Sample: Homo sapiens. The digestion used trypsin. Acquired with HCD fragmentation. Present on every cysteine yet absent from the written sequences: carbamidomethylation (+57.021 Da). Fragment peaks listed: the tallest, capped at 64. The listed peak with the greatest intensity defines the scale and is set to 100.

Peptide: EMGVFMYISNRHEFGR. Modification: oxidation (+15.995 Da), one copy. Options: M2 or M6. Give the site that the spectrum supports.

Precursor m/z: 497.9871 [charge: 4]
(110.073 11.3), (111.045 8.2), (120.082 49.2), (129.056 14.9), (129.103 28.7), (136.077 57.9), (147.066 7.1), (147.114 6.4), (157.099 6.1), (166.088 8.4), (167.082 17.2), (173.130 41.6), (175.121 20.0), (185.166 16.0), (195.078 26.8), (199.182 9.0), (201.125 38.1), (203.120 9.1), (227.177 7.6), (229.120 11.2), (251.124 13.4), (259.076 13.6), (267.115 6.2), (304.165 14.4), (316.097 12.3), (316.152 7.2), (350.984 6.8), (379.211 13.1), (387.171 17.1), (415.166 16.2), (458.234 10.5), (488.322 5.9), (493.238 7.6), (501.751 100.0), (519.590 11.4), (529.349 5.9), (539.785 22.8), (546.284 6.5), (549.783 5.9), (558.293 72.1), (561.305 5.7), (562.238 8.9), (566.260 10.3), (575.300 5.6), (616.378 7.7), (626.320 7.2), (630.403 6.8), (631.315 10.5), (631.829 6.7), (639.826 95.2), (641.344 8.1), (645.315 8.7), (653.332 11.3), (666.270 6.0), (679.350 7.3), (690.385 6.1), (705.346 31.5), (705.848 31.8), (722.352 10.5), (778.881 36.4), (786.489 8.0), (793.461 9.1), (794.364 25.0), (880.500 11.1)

The modified site is M2, giving EM[Oxidation]GVFMYISNRHEFGR. Judged by y12^3 at 519.590, y11^2 at 705.346 and y12^2 at 778.881, the fit is to M2 and not to M6.

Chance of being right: 0.99
Labelled peaks:
imm(H)	110.073
imm(F)	120.082
int. GV-CO	129.103
imm(Y)	136.077
int. GV	157.099
int. IS-CO	173.130
y1	175.121
int. IS	201.125
b2-H2O	259.076
b3-H2O	316.097
y3	379.211
b4-H2O	415.166
y7^2	458.234
y8-NH3^2	493.238
y8^2	501.751
y12^3	519.590
y9-NH3^2	549.783
y9^2	558.293
b5-H2O	562.238
y10-NH3^2	631.315
y10^2	639.826
y5	645.315
y11^2	705.346
y11^2 iso1	705.848
y12^2	778.881